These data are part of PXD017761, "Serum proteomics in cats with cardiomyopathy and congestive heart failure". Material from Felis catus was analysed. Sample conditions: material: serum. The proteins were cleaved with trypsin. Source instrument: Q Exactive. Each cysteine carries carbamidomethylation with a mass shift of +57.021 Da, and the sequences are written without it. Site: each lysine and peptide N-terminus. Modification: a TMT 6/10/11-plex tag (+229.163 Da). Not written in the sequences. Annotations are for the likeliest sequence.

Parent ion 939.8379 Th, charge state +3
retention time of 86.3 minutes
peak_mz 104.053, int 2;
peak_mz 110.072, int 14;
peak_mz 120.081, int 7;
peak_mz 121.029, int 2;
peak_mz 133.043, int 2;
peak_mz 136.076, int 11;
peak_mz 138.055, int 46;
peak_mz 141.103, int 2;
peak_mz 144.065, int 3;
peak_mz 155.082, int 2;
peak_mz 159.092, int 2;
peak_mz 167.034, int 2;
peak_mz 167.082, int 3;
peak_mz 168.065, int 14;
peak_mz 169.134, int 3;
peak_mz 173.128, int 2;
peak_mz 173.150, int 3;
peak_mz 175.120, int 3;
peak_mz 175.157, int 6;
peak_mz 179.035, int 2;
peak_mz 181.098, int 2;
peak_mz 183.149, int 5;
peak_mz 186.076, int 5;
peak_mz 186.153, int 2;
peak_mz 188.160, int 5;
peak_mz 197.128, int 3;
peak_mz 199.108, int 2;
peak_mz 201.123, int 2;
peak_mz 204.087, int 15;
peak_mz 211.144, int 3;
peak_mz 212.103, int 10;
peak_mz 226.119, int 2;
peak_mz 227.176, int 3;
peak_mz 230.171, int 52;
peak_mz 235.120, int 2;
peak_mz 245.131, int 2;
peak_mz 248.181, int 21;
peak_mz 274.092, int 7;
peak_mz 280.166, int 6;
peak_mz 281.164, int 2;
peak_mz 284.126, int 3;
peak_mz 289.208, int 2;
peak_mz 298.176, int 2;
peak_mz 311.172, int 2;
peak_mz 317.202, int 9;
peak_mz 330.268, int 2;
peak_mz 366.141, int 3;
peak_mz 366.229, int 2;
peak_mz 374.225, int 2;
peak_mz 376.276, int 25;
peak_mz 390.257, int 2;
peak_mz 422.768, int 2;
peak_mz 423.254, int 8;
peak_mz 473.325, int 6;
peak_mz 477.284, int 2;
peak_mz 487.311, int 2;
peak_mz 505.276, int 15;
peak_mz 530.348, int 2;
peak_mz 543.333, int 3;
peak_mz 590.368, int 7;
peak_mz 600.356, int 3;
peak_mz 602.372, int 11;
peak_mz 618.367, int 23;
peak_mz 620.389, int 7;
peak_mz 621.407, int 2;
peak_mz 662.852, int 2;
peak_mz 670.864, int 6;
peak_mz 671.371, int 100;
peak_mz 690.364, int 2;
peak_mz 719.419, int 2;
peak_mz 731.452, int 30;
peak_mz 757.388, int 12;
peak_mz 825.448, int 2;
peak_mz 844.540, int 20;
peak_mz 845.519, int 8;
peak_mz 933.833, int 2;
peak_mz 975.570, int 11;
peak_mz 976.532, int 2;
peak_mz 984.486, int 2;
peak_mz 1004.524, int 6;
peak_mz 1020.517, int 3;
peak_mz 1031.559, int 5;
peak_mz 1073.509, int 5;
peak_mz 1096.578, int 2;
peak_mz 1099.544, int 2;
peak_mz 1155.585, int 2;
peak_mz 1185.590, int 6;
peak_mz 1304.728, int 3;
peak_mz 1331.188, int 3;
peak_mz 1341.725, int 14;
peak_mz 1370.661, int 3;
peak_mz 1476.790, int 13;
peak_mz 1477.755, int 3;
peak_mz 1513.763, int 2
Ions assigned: 104.053 -> Imm-M | 173.128 -> internal-SI-CO | 201.123 -> internal-SI | 212.103 -> internal-PN | 227.176 -> internal-II | 230.171 -> tag ion | 245.131 -> internal-IM | 289.208 -> a1 | 311.172 -> internal-PNV | 317.202 -> b1 | 376.276 -> y1 | 390.257 -> a2 | 423.254 -> y5++ | 477.284 -> a3 | 487.311 -> y2-H2O | 505.276 -> b3 | 590.368 -> a4 | 600.356 -> b4-H2O | 602.372 -> y3 | 618.367 -> b4 | 662.852 -> y10-NH3++ | 671.371 -> y10++ | 731.452 -> b5 | 757.388 -> y12++ | 844.540 -> b6 | 845.519 -> y5 | 933.833 -> precursor-H2O+++ | 975.570 -> b7 | 1031.559 -> y7 | 1304.728 -> b10 | 1341.725 -> y10 | 1476.790 -> b12 | 1513.763 -> y12
Sequences that fit:
1. STSIIIMLTDGDPNVGESRPEK (confidence 99%)
Monoisotopic mass: 2816.4996 Da
Precursor mass error: -2.7 ppm
Intensity explained: 58%
Bond coverage: 12 of 21
Source protein: Inter-alpha-trypsin inhibitor heavy chain H3 (ITIH3, A0ABI8ADJ3)
Residues: 379-400
Measured neutral mass: 2816.492 Da